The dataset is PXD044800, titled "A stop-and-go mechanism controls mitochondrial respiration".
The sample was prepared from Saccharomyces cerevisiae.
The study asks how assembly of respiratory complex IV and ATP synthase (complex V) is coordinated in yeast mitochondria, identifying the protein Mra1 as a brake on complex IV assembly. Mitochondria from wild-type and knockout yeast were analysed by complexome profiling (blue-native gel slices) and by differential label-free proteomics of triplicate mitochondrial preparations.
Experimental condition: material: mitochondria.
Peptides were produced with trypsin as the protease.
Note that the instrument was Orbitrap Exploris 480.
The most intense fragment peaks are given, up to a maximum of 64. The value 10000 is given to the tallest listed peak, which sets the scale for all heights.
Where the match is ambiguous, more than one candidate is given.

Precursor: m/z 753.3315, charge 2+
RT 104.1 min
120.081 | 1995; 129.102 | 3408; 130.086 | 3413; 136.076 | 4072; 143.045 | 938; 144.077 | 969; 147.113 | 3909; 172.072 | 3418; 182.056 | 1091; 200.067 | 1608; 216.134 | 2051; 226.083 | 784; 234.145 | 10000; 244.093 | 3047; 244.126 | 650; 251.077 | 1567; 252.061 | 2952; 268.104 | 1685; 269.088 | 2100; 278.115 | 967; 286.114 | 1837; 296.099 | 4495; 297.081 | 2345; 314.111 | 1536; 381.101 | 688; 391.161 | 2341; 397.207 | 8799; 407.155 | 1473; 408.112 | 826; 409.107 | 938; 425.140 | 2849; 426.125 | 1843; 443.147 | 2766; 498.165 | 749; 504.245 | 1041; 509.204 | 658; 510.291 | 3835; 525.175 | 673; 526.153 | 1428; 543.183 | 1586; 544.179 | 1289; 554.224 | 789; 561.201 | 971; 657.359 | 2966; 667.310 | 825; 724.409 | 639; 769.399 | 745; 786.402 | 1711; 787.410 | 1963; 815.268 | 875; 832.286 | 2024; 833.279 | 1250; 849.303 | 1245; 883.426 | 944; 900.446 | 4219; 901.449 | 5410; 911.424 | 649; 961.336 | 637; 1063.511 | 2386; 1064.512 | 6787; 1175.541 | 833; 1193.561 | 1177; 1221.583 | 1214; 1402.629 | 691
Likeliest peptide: [Formyl]-NGNEYNEFLYSK
How sure: toss-up, 50%
Precursor neutral mass: 1504.648 Da
Annotation:
ion	m/z
Imm-F	120.081
y1-H2O	129.102
y1-NH3	130.086
Imm-Y	136.076
b1	143.045
y1	147.113
a2	172.072
b2-H2O	182.056
b2	200.067
y2-H2O	216.134
internal NE-H2O	226.083
y2	234.145
internal NE	244.093
internal YN	278.115
a3	286.114
b3-H2O	296.099
b3-NH3	297.081
b3	314.111
internal NEF	391.161
y3	397.207
internal NEY	407.155
b4-H2O	425.140
b4-NH3	426.125
b4	443.147
internal NEFL	504.245
y4	510.291
internal YNEF	554.224
y5	657.359
y6	786.402
b7	849.303
y7-NH3	883.426
y7	900.446
y8	1063.511